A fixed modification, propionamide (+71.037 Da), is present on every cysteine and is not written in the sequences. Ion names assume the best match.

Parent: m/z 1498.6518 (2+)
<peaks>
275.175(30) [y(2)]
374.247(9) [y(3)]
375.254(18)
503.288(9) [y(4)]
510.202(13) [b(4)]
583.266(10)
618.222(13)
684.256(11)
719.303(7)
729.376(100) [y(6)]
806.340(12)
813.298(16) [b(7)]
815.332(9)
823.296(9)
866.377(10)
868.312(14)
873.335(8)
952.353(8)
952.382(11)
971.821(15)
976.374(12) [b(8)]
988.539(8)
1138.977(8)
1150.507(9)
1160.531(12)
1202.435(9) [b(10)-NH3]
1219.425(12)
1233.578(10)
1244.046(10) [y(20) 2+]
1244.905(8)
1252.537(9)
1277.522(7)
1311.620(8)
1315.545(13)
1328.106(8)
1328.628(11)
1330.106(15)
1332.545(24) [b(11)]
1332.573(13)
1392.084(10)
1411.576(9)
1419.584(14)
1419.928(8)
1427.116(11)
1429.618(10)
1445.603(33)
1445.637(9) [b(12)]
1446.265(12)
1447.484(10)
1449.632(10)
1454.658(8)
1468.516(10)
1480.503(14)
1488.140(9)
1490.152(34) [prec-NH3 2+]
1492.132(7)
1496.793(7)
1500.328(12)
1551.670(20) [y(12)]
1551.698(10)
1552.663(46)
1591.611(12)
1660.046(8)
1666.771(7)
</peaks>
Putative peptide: SQMYSTDYDQILPDCYSWPEEVQK - 0.90
PTMs: only the fixed ones
Chemical formula: C132H190N30O46S2
Calculated mass: 2995.2892 Da
Explained intensity: 34%
Bonds covered: 9 of 23
Protein match: NADP-dependent malic enzyme (ME1, P48163)
Position in protein: 542-565
Organism: Homo sapiens

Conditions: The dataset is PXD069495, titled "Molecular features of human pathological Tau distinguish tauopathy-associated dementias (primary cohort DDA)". The specimen is from Homo sapiens. Experimental condition: material: cerebral cortex; clinical group: Alzheimer disease; extract: sarkosyl-insoluble fraction. Proteins were subjected to digestion with trypsin. Source instrument: timsTOF Pro.